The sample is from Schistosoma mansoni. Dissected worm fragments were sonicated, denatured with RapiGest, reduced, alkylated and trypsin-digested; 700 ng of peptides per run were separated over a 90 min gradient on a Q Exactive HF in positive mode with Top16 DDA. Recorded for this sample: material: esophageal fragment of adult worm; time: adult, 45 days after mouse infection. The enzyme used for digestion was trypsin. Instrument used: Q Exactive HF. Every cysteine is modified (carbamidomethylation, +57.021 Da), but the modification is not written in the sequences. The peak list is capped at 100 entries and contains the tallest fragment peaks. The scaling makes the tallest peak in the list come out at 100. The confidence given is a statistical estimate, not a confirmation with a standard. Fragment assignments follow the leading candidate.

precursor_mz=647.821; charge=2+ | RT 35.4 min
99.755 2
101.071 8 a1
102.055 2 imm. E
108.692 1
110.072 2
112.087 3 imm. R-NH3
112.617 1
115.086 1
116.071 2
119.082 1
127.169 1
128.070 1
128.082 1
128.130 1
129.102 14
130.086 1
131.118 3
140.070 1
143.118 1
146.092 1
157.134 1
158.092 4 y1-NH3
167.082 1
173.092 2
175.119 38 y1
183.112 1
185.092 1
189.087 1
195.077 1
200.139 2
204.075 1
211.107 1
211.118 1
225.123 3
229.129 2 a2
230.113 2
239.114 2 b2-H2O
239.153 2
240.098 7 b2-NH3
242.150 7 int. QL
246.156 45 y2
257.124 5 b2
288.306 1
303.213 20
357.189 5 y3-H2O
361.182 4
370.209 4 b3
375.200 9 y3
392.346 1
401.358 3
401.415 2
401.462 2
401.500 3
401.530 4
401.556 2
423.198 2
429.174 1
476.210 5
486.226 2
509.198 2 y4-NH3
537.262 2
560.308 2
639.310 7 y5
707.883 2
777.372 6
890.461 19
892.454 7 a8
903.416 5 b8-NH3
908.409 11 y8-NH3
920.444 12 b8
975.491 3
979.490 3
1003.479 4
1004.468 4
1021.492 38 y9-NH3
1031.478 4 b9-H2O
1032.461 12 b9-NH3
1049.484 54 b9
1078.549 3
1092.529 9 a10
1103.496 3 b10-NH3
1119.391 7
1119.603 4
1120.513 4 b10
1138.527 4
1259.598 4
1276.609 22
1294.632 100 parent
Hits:
1) QQLSAQLEEAR + a sodium ion in place of a proton (+21.982 Da) (site open) | good, 90%
Measured neutral mass: 1293.627 Da